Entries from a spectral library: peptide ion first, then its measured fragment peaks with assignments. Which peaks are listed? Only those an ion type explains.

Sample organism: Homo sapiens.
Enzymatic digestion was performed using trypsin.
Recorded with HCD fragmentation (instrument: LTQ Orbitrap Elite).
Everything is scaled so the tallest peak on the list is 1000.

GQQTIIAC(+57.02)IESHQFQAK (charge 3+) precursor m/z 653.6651
101.071 = 874 [Imm-Q],
110.071 = 464 [Imm-H],
120.081 = 229 [Imm-F],
129.102 = 465 [y1-H2O],
130.086 = 243 [y1-NH3],
133.043 = 518 [Imm-C(cam)],
147.113 = 326 [y1],
158.092 = 205 [a2],
169.061 = 923 [b2-NH3],
186.088 = 1000 [b2],
187.144 = 641 [internal TI-CO],
202.119 = 224 [internal QT-CO],
212.103 = 427 [internal QT-H2O],
215.139 = 439 [internal TI],
218.150 = 351 [y2],
230.114 = 216 [internal QT],
232.075 = 271 [internal AC(+57.02)],
297.119 = 254 [b3-NH3],
314.146 = 300 [b3],
345.161 = 457 [internal IAC(+57.02)],
354.140 = 205 [internal ESH],
397.185 = 278 [b4-H2O],
415.194 = 141 [b4],
493.277 = 301 [y4],
758.397 = 228 [y6],
845.425 = 393 [y7],
974.465 = 498 [y8],
1087.550 = 312 [y9],
1247.579 = 330 [y10],
1318.630 = 259 [y11]
ID confidence: 0.99

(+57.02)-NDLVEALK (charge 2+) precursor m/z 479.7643
129.102 = 496 [y1-H2O],
130.086 = 514 [y1-NH3],
144.077 = 512 [a1],
147.113 = 902 [y1],
157.134 = 92 [internal AL-CO],
172.072 = 158 [b1],
173.092 = 39 [internal EA-CO],
183.077 = 52 [internal EA-H2O],
185.129 = 36 [internal AL],
185.165 = 164 [internal LV-CO],
201.087 = 208 [internal EA],
201.124 = 171 [internal DL-CO],
213.160 = 180 [internal LV],
229.119 = 446 [internal DL],
259.104 = 213 [a2],
260.197 = 471 [y2],
270.073 = 231 [b2-NH3],
287.099 = 658 [b2],
300.156 = 498 [internal VEA],
314.171 = 59 [internal EAL],
328.188 = 85 [internal DLV],
331.235 = 634 [y3],
342.204 = 172 [internal LVE],
383.156 = 81 [b3-NH3],
400.183 = 89 [b3],
413.240 = 214 [internal LVEA],
442.267 = 225 [y4-H2O],
457.231 = 91 [internal DLVE],
460.277 = 848 [y4],
499.251 = 55 [b4],
559.346 = 1000 [y5],
672.429 = 434 [y6],
787.459 = 157 [y7]
ID confidence: 0.85

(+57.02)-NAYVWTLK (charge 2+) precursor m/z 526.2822
129.102 = 346 [y1-H2O],
130.086 = 298 [y1-NH3],
136.076 = 1000 [Imm-Y],
144.077 = 942 [a1],
147.113 = 568 [y1],
159.092 = 617 [Imm-W],
172.072 = 340 [b1],
215.114 = 833 [a2],
226.083 = 95 [b2-NH3],
235.108 = 129 [internal AY],
235.144 = 210 [internal YV-CO],
243.109 = 324 [b2],
260.197 = 475 [y2],
263.140 = 138 [internal YV],
270.124 = 140 [internal WT-H2O],
286.155 = 100 [internal VW],
288.135 = 208 [internal WT],
334.176 = 76 [internal AYV],
361.245 = 517 [y3],
369.193 = 149 [internal VWT-H2O],
387.203 = 170 [internal VWT],
406.173 = 86 [b3],
449.218 = 100 [internal YVW],
529.314 = 77 [y4-H2O],
547.325 = 777 [y4],
550.266 = 90 [internal YVWT],
646.393 = 442 [y5],
809.460 = 320 [y6]
ID confidence: 0.90

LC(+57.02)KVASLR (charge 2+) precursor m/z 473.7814
133.043 = 170 [Imm-C(cam)],
175.119 = 221 [y1],
246.128 = 181 [a2],
274.121 = 72 [b2],
289.132 = 258 [internal C(+57.02)K],
375.235 = 103 [y3],
388.201 = 113 [internal C(+57.02)KV],
446.271 = 587 [y4],
545.341 = 1000 [y5],
673.434 = 696 [y6],
833.467 = 324 [y7]
ID confidence: 0.99

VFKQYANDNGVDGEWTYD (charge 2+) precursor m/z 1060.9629
101.071 = 29 [Imm-Q],
102.055 = 64 [Imm-E],
120.080 = 129 [Imm-F],
136.075 = 821 [Imm-Y],
159.076 = 34 [internal GE-CO],
159.091 = 1000 [Imm-W],
173.055 = 38 [internal DG],
187.071 = 65 [internal GE],
219.149 = 152 [a2],
230.076 = 38 [internal ND],
237.123 = 707 [internal TY-CO],
247.144 = 77 [b2],
257.160 = 38 [internal KQ],
260.138 = 66 [internal WT-CO],
265.118 = 166 [internal TY],
270.123 = 75 [internal WT-H2O],
272.123 = 34 [internal GVD],
276.170 = 105 [internal FK],
287.097 = 33 [internal DNG],
288.133 = 120 [internal WT],
292.128 = 45 [internal QY],
297.107 = 317 [y2],
302.098 = 122 [internal DGE],
316.128 = 28 [internal EW],
363.165 = 41 [internal QYA],
373.149 = 31 [internal GEW],
375.237 = 35 [b3],
386.167 = 26 [internal DNGV],
398.155 = 68 [y3],
401.139 = 43 [internal NDNG],
404.227 = 36 [internal FKQ],
420.222 = 32 [internal KQY],
485.287 = 81 [b4-H2O],
486.267 = 24 [b4-NH3],
488.176 = 32 [internal DGEW],
491.258 = 33 [internal KQYA],
503.296 = 167 [b4],
567.290 = 25 [internal FKQY],
584.230 = 29 [y4],
638.364 = 22 [a5],
666.359 = 89 [b5],
737.401 = 74 [b6],
851.435 = 28 [b7],
966.471 = 51 [b8],
1080.497 = 34 [b9],
1120.490 = 39 [b10-NH3],
1137.518 = 38 [b10],
1219.557 = 27 [b11-NH3],
1236.601 = 48 [b11],
1351.620 = 54 [b12],
1520.648 = 38 [b14-NH3],
1537.684 = 92 [b14]
ID confidence: 0.99